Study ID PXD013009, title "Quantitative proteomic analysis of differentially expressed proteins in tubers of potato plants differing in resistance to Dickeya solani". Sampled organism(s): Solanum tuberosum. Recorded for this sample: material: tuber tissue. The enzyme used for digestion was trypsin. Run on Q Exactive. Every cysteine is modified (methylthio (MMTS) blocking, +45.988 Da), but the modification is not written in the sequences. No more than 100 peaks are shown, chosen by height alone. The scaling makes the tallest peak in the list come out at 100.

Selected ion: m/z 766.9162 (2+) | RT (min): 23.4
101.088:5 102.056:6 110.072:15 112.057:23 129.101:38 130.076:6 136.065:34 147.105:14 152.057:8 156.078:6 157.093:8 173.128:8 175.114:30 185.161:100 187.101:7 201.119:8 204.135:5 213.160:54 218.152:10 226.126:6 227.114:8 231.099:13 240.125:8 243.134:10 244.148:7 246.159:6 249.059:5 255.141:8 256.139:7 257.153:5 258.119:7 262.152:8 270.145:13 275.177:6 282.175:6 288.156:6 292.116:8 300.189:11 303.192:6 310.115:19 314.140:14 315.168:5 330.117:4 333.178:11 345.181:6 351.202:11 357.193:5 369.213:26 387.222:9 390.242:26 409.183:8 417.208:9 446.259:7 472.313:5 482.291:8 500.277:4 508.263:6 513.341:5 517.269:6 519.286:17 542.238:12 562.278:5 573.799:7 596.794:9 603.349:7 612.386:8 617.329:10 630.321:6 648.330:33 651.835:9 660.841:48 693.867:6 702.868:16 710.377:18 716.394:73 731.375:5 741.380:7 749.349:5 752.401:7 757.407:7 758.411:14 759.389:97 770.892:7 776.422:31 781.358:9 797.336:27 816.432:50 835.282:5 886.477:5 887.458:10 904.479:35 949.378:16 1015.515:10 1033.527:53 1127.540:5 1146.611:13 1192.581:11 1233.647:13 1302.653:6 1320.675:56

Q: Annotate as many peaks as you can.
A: imm E 102.056, y1-H2O+ 129.101, b2+ 213.160, internal IE 243.134, internal SSI-H2O 270.145, internal SSI 288.156, b3+ 300.189, b4-H2O+ 369.213, b4+ 387.222, y3+ 390.242, b5-H2O+ 482.291, y8-H2O++ 508.263, y8++ 517.269, y4+ 519.286, y9++ 573.799, y10++ 617.329, y5-H2O+ 630.321, y5+ 648.330, y11-H2O++ 651.835, y11++ 660.841, b12++ 693.867, y12++ 710.377, b7+ 757.407, precursor-NH3++ 758.411, y6-NH3+ 759.389, y6+ 776.422, y7-H2O+ 886.477, y7-NH3+ 887.458, y7+ 904.479, y8-H2O+ 1015.515, y8+ 1033.527, y9+ 1146.611, y10+ 1233.647, y11-H2O+ 1302.653, y11+ 1320.675

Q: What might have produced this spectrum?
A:
- IVSSIEQKEESRK [near certain, 99%]

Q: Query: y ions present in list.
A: y3, y4, y5, y6, y7, y8, y9, y10, y11 and y12.

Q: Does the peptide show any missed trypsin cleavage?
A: The sequence shows 2: after K8 and R12.

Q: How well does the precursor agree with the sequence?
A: The theoretical m/z is 766.9176, which gives an error of -1.8 ppm.